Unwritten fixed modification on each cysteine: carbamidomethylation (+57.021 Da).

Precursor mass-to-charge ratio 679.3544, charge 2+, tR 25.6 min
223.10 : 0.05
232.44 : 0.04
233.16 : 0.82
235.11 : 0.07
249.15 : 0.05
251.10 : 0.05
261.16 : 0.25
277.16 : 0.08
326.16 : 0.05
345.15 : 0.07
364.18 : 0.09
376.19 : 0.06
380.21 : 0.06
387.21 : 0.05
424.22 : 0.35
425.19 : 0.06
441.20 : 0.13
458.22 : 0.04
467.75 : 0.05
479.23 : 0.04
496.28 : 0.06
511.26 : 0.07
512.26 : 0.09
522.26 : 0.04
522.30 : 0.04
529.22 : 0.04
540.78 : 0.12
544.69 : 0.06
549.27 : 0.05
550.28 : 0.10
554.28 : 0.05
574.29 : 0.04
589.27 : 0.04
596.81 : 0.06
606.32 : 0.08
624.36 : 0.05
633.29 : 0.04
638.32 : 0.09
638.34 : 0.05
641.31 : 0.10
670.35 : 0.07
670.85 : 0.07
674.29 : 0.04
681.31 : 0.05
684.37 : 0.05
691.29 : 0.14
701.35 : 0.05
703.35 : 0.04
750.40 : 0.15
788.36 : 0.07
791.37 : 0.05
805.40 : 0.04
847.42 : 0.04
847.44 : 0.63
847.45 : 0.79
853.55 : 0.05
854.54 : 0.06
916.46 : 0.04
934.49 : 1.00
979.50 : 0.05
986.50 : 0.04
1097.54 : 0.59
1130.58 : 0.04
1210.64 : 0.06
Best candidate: FIYSPLDDLFK
Confidence: 0.99
Mods: none
Chemical formula: C67H96N12O18
Share of listed intensity explained: 62%
Backbone bonds with an ion: 6 of 10
Species: Saccharomyces cerevisiae
Observed mass: 1356.694 Da
Stretches of unproven order: L6-D7, D8-K11
Fragment matches:
233.16 a2
261.16 b2
277.16 y2-NH3
376.19 int DLF
424.22 b3
441.20 int PLDD
467.75 y8²⁺
511.26 b4
522.30 y4
540.78 y9-NH3²⁺
549.27 y9²⁺
554.28 int PLDDL
596.81 y10-H2O²⁺
670.35 precursor-H2O²⁺
670.85 precursor-NH3²⁺
701.35 int PLDDLF
750.40 y6
847.45 y7
916.46 y8-H2O
934.49 y8
1097.54 y9
1210.64 y10

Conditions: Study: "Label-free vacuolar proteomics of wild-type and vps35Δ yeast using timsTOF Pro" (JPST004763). Sample: Saccharomyces cerevisiae. Vacuoles were isolated from wild-type and vps35 deletion Saccharomyces cerevisiae grown to stationary phase and analysed by label-free proteomics. The aim was to identify retromer cargoes that accumulate in vacuoles when the retromer subunit Vps35 is missing. Sample conditions: strain: BY4741; material: isolated vacuoles; genotype: vps35 deletion; time: stationary phase. The proteins were cleaved with trypsin. Acquisition instrument: timsTOF Pro.